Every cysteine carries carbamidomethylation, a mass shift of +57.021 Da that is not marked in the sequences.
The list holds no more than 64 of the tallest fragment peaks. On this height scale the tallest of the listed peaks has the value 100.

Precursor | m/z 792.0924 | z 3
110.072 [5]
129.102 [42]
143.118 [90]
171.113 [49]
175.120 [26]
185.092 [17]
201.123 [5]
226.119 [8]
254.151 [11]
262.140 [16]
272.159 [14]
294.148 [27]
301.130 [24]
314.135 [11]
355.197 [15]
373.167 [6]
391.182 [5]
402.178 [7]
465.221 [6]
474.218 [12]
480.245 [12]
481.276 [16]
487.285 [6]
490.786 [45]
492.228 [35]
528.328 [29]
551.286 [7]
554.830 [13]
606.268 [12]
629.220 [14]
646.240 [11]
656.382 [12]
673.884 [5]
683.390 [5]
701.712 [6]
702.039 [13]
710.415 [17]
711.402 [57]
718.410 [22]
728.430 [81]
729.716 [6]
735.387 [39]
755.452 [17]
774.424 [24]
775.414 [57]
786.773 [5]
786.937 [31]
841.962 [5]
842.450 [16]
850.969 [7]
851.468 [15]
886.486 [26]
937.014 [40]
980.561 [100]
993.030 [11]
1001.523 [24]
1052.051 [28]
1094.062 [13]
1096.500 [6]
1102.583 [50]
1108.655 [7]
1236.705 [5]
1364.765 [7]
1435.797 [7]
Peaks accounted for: imm(H) 110.072, a2 143.118, b2 171.113, y1 175.120, internal VT 201.123, internal PQ 226.119, b3-H2O 254.151, b3 272.159, b4-H2O 355.197, internal QHAQ 465.221, y8^2 490.786, y4 528.328, y9^2 554.830, y5 656.382, y13^2 718.410, y20^3 735.387, y6 755.452, y14^2 786.937, y15-NH3^2 842.450, y15^2 850.969, y16^2 886.486, y17^2 937.014, y8 980.561, y18-NH3^2 993.030, y18^2 1001.523, y19^2 1052.051, y20-NH3^2 1094.062, y20^2 1102.583, y9 1108.655, y11 1236.705, y12 1364.765, y13 1435.797
Hits:
#1 AVTTETAQHAQGAKPQVQPQKR: 99%
PTMs: none; Chemical formula: C100H168N34O33; Calculated monoisotopic mass: 2373.2513 Da; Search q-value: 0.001; Source protein: Ferrochelatase, mitochondrial (FECH, P22830); Protein's organism: Homo sapiens; Cleavage: one end was not made by the enzyme

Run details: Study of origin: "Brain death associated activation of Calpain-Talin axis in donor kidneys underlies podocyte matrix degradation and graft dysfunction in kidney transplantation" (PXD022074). This one is from Homo sapiens. Conditions of this sample: run type: fraction series; material: kidney cortex biopsy, pooled; fraction: gel slice 15. Protease: trypsin. Instrument used: Q Exactive HF.